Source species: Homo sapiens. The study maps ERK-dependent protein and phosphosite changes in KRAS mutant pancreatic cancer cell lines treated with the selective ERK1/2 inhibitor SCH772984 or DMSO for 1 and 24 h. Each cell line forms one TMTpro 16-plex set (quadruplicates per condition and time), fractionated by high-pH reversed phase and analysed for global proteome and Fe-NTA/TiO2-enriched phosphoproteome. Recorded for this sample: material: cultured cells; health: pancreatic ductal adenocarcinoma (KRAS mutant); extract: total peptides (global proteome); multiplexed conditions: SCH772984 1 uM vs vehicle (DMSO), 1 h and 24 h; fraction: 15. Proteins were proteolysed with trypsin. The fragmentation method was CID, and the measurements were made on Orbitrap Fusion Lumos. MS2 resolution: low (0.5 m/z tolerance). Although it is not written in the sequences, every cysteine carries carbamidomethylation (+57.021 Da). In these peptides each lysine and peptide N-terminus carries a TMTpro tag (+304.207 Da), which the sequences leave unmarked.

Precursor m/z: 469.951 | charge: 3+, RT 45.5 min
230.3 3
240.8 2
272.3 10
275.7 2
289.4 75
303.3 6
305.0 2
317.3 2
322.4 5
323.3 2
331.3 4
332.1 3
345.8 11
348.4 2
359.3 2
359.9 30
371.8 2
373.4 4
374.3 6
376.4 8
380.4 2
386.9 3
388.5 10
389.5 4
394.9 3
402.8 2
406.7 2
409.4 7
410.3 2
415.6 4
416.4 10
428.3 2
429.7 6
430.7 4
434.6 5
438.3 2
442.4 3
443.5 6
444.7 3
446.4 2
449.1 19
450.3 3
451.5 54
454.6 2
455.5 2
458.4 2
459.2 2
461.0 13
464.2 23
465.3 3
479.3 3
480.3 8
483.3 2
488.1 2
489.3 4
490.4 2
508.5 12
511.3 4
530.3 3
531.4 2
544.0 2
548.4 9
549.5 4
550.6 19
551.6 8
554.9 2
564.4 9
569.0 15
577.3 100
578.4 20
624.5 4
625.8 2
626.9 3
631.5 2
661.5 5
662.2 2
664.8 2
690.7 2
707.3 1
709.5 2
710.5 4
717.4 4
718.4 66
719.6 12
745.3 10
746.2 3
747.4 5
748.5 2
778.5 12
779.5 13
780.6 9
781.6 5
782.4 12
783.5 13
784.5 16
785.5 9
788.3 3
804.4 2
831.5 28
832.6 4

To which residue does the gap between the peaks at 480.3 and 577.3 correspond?
Gap 97.0: proline (P), residue mass 97.1.

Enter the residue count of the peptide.
11 residues in total.

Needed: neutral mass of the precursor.
1406.831 Da, where the mass equals 3 times (m/z − 1.00728).

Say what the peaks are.
289.4 = y5^2+, 345.8 = y6^2+, 359.9 = b5^2+, 374.3 = y7^2+, 376.4 = a1, 416.4 = b6^2+, 464.2 = precursor-18^3+, 480.3 = y4, 530.3 = b3-18, 548.4 = b3, 549.5 = b3 iso1, 569.0 = b9^2+, 577.3 = y5, 578.4 = y5 iso1, 661.5 = b4, 718.4 = b5, 719.6 = b5 iso1, 747.4 = y7, 748.5 = y7 iso1, 831.5 = b6, 832.6 = b6 iso1

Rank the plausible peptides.
VGSLGLPAHPR [confident, 99%]

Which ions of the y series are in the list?
y4, y5, y6 and y7.

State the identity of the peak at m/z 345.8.
The peak at m/z 345.8 belongs to y6^2+, i.e. the last 6 residues (LPAHPR), charge 2+.